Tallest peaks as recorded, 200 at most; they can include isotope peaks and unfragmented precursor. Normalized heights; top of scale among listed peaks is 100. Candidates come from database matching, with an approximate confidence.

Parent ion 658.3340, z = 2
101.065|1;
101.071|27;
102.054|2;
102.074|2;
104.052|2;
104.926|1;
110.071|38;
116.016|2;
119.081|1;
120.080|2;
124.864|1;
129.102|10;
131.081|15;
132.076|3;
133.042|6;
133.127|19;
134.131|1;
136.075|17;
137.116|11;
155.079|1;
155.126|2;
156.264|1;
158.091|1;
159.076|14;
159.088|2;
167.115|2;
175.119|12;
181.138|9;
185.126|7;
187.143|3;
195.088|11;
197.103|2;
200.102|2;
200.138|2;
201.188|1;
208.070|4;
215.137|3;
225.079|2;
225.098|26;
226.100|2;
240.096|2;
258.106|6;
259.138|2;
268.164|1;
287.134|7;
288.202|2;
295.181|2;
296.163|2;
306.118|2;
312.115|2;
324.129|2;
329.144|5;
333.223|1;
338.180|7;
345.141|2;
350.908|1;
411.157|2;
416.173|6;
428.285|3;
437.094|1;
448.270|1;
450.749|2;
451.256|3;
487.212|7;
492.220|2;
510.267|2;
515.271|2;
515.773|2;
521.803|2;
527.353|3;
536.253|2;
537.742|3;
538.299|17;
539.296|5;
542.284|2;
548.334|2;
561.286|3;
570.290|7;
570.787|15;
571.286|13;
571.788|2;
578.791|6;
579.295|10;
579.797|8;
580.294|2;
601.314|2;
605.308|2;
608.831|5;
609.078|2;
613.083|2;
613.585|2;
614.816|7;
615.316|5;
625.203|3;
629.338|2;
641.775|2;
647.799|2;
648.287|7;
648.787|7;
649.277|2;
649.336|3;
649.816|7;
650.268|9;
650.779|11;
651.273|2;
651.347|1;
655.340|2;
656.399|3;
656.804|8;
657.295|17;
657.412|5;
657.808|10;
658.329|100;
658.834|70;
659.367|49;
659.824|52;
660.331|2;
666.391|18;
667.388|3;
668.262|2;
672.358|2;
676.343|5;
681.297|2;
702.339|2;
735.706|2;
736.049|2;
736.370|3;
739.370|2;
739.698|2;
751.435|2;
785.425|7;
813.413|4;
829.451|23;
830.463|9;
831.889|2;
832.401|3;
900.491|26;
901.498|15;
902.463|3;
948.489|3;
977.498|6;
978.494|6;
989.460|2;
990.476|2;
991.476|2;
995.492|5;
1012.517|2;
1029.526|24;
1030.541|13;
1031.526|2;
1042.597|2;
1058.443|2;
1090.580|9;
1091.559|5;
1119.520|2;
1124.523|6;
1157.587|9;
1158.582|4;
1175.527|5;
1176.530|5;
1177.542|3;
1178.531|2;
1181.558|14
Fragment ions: imm Q at 101.071, imm E at 102.054, imm Q isotope at 102.074, a2 at 131.081, imm Y at 136.075, y1-NH3 at 158.091, b2 at 159.076, y1 at 175.119, a3 at 259.138, b3 at 287.134, y2 at 288.202, internal AQE at 329.144, b4 at 416.173, y7(2+) at 450.749, b5 at 487.212, y8(2+) at 515.271, y8(2+) isotope at 515.773, y4 at 538.299, y9-H2O(2+) at 570.290, y9-NH3(2+) at 570.787, y9-NH3(2+) isotope at 571.286, y9-NH3(2+) 2nd isotope at 571.788, y9(2+) at 579.295, y9(2+) isotope at 579.797, y9(2+) 2nd isotope at 580.294, y10(2+) at 614.816, y10(2+) isotope at 615.316, parent-NH3(2+) at 649.816, b6 at 650.268, b6 isotope at 651.273, parent(2+) at 658.329, parent(2+) isotope at 658.834, y5 at 666.391, y5 isotope at 667.388, y6 at 829.451, y7 at 900.491, y7 isotope at 901.498, y8-NH3 at 1012.517, y8 at 1029.526, b10-NH3 at 1124.523, y9 at 1157.587, y9 isotope at 1158.582
Peptide matches: {"SAQEAYKSYIR": "99%"}
PTMs: none; Elemental formula: C58H90N16O19; Calculated mass: 1314.6568 Da; Precursor mass error: -2.6 ppm; Protein's organism: Homo sapiens; Neutral mass: 1314.653 Da; Order taken from the database: S8-Y9

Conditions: The analysed material came from Homo sapiens. Sample details: extract: whole proteome; method: triplex SILAC (light/medium/heavy), basic reversed-phase fractionation, Q Exactive; silac mix: light lenalidomide 1 uM, medium lenalidomide 10 uM, heavy DMSO; fraction: 22. Protein digestion was performed with trypsin. Fragmented using HCD.